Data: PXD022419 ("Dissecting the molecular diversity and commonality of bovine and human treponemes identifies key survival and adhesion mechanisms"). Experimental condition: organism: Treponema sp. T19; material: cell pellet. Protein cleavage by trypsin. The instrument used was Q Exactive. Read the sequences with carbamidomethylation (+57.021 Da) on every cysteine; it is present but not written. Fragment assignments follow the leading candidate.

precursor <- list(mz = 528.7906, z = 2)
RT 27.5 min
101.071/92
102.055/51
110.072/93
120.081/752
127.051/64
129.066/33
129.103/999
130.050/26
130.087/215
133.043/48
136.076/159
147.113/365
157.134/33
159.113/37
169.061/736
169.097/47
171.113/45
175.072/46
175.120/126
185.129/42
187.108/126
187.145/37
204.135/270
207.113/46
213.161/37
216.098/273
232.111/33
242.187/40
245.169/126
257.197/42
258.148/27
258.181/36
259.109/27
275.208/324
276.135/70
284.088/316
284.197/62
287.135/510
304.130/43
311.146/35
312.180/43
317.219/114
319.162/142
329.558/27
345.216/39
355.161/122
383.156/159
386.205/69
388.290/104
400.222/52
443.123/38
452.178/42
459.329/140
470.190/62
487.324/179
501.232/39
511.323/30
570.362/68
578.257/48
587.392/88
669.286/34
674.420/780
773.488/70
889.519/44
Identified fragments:
m/z 101.07: immonium Q
m/z 129.10: y1-H2O
m/z 130.09: y1-NH3
m/z 147.11: y1
m/z 169.06: b2
m/z 257.20: y2-H2O
m/z 258.18: y2-NH3
m/z 275.21: y2
m/z 284.09: b3
m/z 287.14: internal SQA
m/z 355.16: a4
m/z 383.16: b4
m/z 386.21: internal VSQA
m/z 388.29: y3
m/z 400.22: internal SQAI
m/z 452.18: b5-H2O
m/z 459.33: y4
m/z 470.19: b5
m/z 570.36: y5-NH3
m/z 587.39: y5
m/z 669.29: b7
m/z 674.42: y6
m/z 773.49: y7
Likeliest peptide: AN[Ammonia-loss]DVSQAIKK [0.75] / another sequence or form [0.25]
Measured neutral mass: 1055.567 Da